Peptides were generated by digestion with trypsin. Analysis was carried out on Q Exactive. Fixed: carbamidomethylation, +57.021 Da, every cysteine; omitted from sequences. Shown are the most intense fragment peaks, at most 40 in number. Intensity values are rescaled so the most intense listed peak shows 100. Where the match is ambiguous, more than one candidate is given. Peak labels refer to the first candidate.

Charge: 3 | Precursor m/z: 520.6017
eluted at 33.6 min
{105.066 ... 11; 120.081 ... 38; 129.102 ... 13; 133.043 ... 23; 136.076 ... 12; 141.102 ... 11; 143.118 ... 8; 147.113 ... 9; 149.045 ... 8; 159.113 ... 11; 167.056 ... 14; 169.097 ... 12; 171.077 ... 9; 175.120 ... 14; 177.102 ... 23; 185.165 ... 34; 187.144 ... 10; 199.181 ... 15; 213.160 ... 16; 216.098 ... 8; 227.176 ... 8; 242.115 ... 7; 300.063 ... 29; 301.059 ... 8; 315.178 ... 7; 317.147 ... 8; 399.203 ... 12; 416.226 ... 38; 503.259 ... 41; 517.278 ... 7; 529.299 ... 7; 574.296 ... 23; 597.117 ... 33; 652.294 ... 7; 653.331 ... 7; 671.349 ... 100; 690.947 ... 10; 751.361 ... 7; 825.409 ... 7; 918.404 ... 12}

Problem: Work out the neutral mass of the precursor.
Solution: M = (m/z − 1.00728) × 3 = 1558.783 Da.

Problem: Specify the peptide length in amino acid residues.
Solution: Peptide length = 16 residues.

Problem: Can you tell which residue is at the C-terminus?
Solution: R, that is, arginine.

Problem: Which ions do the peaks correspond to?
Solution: 133.043 = immonium C(cam); 141.102 = int. PA-28; 169.097 = int. PA; 175.120 = y_1; 185.165 = a_2; 213.160 = b_2; 216.098 = int. SAG; 242.115 = int. PSG; 317.147 = int. TSAG; 399.203 = y_4-17; 416.226 = y_4; 503.259 = y_5; 529.299 = b_6; 574.296 = y_6; 671.349 = y_7; 918.404 = y_9

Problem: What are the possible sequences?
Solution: IVTSAGISCPASPSGR (confidence 0.99)

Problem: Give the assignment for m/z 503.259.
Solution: At m/z 503.259 the ion is y_5, which denotes the last 5 residues (SPSGR), charge 1+.